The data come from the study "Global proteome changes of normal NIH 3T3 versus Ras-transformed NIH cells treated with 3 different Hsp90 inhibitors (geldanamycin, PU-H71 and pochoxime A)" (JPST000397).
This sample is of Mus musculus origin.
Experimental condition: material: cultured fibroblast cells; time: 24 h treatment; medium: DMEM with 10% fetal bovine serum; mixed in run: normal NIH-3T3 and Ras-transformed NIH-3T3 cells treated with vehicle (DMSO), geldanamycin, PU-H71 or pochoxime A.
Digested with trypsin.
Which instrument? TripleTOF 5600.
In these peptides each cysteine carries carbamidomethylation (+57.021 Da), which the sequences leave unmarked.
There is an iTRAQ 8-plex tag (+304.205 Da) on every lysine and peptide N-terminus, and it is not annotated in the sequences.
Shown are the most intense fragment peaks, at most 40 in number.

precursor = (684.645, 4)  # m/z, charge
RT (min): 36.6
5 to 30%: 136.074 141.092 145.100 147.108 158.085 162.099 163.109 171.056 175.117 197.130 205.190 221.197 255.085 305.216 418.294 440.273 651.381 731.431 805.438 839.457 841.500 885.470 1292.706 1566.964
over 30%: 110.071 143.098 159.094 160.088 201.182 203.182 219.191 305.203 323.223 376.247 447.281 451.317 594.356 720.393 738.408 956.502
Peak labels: 451.317 y1 +K; 1566.964 y9; 376.247 b1 +A; 447.281 b2 +A; 594.356 b3 +F; 651.381 b4 +G; 738.408 b5 +S; 885.470 b6 +F; 956.502 b7 +A; 720.393 b5-H2O
First choice: AAFGSFAVNGPTTLVDKK
Match confidence: almost certain, 99%
Close rivals: none found
Mods: only the fixed ones; Chemical formula: C104[13C]21H203N30[15N]3O34; Theoretical neutral mass: 2734.5786 Da; Explained intensity: 30%; Protein: Nuclear pore complex protein Nup50 (Nup50, Q9JIH2); Location: 110-127; Residues the ladder does not order: V8-N9, G10-K17